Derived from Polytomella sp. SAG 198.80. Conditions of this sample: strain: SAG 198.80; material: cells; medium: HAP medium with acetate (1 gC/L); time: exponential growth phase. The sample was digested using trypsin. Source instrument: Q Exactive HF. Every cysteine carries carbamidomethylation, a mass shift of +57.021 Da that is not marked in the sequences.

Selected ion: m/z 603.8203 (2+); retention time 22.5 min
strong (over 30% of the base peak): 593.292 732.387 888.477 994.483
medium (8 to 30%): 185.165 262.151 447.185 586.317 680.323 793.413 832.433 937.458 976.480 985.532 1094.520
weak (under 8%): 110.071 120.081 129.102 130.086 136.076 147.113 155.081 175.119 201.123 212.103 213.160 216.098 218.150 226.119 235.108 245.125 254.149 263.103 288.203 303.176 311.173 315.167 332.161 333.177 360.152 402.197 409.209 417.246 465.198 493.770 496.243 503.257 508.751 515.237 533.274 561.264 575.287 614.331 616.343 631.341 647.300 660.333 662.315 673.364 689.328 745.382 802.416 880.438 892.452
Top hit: LVGGSLSPSFDK
Estimated probability: 99%
Alternatives: n/a
Molecular formula: C54H87N13O18 | Mass error: -2.6 ppm | Protein: Translocon-associated protein subunit alpha (PPAR00522_LOCUS13544, A0A7S0V245) | Position in protein: 90-101 | Neutral mass: 1205.626 Da
Peaks accounted for: 120.081 imm(F), 129.102 y1-H2O, 130.086 y1-NH3, 147.113 y1, 185.165 a2, 201.123 int. SL, 213.160 b2, 235.108 int. SF, 263.103 int. FD, 315.167 int. GGSL, 332.161 int. PSF, 409.209 y3, 447.185 int. PSFD, 496.243 y4, 575.287 y5-H2O, 593.292 y5, 662.315 y6-H2O, 680.323 y6, 793.413 y7, 880.438 y8, 937.458 y9, 976.480 y10-H2O, 994.483 y10
Likely interfering peptide: MSPGVTVDELR/2 at m/z 602.31, with 175.119 y1, 288.203 y2, 417.246 y3, 631.341 y5, 732.387 y6, 888.477 y8, 985.532 y9